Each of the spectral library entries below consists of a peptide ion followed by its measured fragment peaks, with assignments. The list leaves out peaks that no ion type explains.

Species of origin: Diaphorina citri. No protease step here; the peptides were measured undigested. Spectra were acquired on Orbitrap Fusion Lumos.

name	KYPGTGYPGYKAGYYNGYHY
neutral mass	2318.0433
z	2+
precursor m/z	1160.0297
mz,Rel. Int.,Annotation
1553.687,61,y13 isotope
1552.688,47,y13
1235.551,26,y10
1107.453,11,y9
1036.417,9,y8
1014.952,98,y18++ isotope
1014.454,71,y18++
1005.454,10,y18-H2O++
816.327,12,y6
776.855,10,y13++
767.373,12,b7
653.272,10,y5
539.225,8,y4
476.215,62,int(PGTGY)
446.240,9,b4
319.139,100,y2
318.145,8,int(YPG)
301.130,22,y2-H2O
256.131,23,int(PGT)
238.119,8,int(PGT-H2O)
136.076,11,imm(Y)
110.071,51,imm(H)
$$$$
Probability: 99%

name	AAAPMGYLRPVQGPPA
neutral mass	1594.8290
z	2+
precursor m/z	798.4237
mz,Rel. Int.,Annotation
1382.725,35,y13
1312.679,19,b13
1285.677,31,y12
1154.628,67,y11
1097.613,18,y10
934.549,36,y9
821.464,27,y8
718.375,18,int(PMGYLR)
691.866,18,y13++
665.361,15,y7
341.180,31,y4
286.121,16,int(PMG)
284.160,100,y3
240.134,23,int(AAP)
229.098,25,int(PM)
214.118,20,b3
201.105,36,int(PM-CO)
187.107,48,y2
169.097,29,y2-H2O
155.081,40,int(GP)
143.081,52,b2
136.076,28,imm(Y)
127.086,21,int(GP-CO)
115.086,26,a2
$$$$
Probability: 99%

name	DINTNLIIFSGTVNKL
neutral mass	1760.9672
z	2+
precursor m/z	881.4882
mz,Rel. Int.,Annotation
1091.651,39,y10
978.564,68,y9
865.476,53,y8
848.456,14,y8-NH3
718.411,34,y7
671.337,43,b6
654.308,24,b6-NH3
653.323,13,b6-H2O
631.376,19,y6
558.252,17,b5
541.229,18,b5-NH3
540.237,15,b5-H2O
444.208,23,b4
443.223,24,int(INTN)
426.197,22,b4-H2O
374.240,34,y3
343.162,25,b3
330.141,18,int(NTN)
329.182,13,int(INT)
260.196,22,y2
243.146,31,int(NK)
229.117,39,b2
228.134,16,int(IN)
216.098,52,int(NT)
201.123,100,a2
200.139,16,int(IN-CO)
198.087,17,int(NT-H2O)
120.081,49,imm(F)
$$$$
Probability: 99%